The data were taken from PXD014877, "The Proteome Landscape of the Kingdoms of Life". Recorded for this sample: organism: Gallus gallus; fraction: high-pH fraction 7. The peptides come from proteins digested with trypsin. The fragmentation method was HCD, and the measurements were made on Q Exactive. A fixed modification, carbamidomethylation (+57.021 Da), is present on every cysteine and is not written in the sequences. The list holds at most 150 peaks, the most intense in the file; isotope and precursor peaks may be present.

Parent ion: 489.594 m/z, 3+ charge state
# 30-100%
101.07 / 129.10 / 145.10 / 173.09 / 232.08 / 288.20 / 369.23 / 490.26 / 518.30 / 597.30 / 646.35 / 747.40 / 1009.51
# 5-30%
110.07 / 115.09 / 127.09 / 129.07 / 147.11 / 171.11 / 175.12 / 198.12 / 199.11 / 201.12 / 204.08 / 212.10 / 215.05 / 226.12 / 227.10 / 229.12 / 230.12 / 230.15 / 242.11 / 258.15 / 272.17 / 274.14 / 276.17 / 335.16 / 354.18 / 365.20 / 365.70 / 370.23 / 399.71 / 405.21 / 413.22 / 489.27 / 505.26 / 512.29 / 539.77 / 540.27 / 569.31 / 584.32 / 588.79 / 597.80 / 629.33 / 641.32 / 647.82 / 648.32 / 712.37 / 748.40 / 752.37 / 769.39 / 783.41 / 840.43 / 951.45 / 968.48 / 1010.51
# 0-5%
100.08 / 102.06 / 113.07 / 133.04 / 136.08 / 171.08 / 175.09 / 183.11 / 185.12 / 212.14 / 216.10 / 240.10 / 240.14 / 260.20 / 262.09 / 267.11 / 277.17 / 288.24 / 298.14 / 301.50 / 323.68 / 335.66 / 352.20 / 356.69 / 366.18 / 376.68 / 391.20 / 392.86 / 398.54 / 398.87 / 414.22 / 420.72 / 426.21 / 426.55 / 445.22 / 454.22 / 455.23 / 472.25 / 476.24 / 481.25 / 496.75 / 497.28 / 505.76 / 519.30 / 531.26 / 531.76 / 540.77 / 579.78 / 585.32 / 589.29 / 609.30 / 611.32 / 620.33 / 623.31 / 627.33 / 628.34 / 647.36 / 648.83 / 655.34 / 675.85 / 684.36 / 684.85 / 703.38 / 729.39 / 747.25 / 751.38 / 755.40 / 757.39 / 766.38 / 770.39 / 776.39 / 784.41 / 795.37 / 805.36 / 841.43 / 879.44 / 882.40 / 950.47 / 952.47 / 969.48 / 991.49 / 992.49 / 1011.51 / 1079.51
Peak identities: imm Q 101.07; imm E 102.06; y1 175.12; y3++ 185.12; a2 201.12; b2 229.12; y2 272.17; y3-NH3 352.20; y3 369.23; y3 isotope 370.23; y9-NH3++ 496.75; y9++ 505.26; y9++ isotope 505.76; y10++ 569.31; y5 584.32; y5 isotope 585.32; y11-NH3++ 611.32; b6 684.36; y6 712.37; b7 755.40; y7-NH3 766.38; y7 783.41; y7 isotope 784.41; b9-H2O 952.47; y9-H2O 991.49; y9-NH3 992.49; y9 1009.51; y9 isotope 1010.51; y9 2nd isotope 1011.51
Sequence: VETKPEAQSQPPR
Match probability: 0.90
Could also be: -
Calculated mass: 1465.7525 Da; Explained intensity: 20%; Backbone bonds with an ion: 9 of 12; Organism: Gallus gallus; Stretches of unproven order: V1-E2, P5-E6, S9-Q10
Apparently also in the isolation window: TATPQQAQEVHEK (3+), giving y1 147.11; b2 173.09; b3 274.14; y3 413.22; y4 512.29; y5 641.32; y6 769.39; y7 840.43; y8 968.48